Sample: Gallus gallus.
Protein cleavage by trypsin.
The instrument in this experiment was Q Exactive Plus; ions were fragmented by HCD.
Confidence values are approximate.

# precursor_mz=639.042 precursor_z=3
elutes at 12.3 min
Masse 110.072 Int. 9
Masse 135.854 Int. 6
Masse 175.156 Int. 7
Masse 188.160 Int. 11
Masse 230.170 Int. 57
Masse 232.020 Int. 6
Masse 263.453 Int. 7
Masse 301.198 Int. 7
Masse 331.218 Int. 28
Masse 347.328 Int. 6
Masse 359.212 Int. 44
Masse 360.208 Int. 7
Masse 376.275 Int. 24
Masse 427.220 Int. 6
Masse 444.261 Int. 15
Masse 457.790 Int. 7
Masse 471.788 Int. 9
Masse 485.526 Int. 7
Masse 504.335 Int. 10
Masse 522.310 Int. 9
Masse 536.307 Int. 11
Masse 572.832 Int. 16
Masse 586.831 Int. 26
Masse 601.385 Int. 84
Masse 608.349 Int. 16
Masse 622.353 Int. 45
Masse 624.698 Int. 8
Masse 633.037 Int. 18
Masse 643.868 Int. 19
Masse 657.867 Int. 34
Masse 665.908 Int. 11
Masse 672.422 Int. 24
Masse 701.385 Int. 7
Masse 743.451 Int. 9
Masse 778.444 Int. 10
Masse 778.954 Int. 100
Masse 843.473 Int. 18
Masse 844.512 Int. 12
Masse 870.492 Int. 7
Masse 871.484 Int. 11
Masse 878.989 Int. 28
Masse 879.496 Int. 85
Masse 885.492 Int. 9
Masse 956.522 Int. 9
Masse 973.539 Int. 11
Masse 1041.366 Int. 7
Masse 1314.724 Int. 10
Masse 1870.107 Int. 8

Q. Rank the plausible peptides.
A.
1. (+229.16)-EPEK(+229.16)ETAAPQK(+229.16), near certain

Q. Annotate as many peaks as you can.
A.
376.275 y1
504.335 y2
601.385 y3
301.198 y3++
672.422 y4
743.451 y5
844.512 y6
973.539 y7
665.908 y8++
778.954 y10++
359.212 b1
471.788 b4++
536.307 b5++
586.831 b6++
622.353 b7++
1314.724 b8
657.867 b8++
956.522 y7-NH3
331.218 a1
633.037 precursor-H2O+++
885.492 PEK(+229.16)ETA internal
230.170 tag ion

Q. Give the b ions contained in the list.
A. b1, b4, b5, b6, b7 and b8.

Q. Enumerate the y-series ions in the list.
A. y1, y2, y3, y4, y5, y6, y7, y8 and y10.